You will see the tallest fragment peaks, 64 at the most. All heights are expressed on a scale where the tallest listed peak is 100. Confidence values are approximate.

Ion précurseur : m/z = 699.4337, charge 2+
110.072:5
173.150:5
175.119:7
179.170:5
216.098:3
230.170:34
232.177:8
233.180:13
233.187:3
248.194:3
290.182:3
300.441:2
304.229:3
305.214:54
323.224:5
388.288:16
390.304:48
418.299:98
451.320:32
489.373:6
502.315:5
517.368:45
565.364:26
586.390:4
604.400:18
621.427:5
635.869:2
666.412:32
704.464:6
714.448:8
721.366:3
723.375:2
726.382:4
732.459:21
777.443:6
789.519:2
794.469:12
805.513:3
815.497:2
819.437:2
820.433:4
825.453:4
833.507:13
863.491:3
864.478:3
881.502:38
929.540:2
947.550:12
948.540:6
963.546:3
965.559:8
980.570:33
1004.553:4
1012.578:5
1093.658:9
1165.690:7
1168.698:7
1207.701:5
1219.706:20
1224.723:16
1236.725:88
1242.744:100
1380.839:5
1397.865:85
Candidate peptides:
#1 [TMTpro]-IVSQTNK[TMTpro], 0.99
PTMs: a TMTpro tag on the N-terminus and a TMTpro tag on K7
Calculated mass: 1396.8535 Da
Error: -0.5 ppm
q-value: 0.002
Source protein: Uncharacterized protein FLJ45252 (Q6ZSR9)
Position in protein: 311-317
Order taken from the database: none
Fragment annotation:
ion	m/z
internal-SQ	216.098
cleaved tag	305.214
a(1)	390.304
b(1)	418.299
y(1)	451.320
a(2)	489.373
b(2)	517.368
y(2)	565.364
b(3)-H2O	586.390
b(3)	604.400
y(3)	666.412
a(4)	704.464
b(4)-H2O	714.448
b(4)	732.459
y(4)-NH3	777.443
y(4)	794.469
a(5)	805.513
b(5)-H2O	815.497
b(5)	833.507
y(5)-H2O	863.491
y(5)-NH3	864.478
y(5)	881.502
b(6)-H2O	929.540
b(6)	947.550
y(6)-NH3	963.546
y(6)	980.570
parent	1397.865

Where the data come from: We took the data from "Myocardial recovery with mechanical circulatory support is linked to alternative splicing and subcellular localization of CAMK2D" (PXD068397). Sample species: Homo sapiens. Peptides were generated by digestion with trypsin. Measurements were performed with Q Exactive HF-X as the instrument. Fragment m/z values are singly charged equivalents where a charge could be assigned, and as recorded otherwise.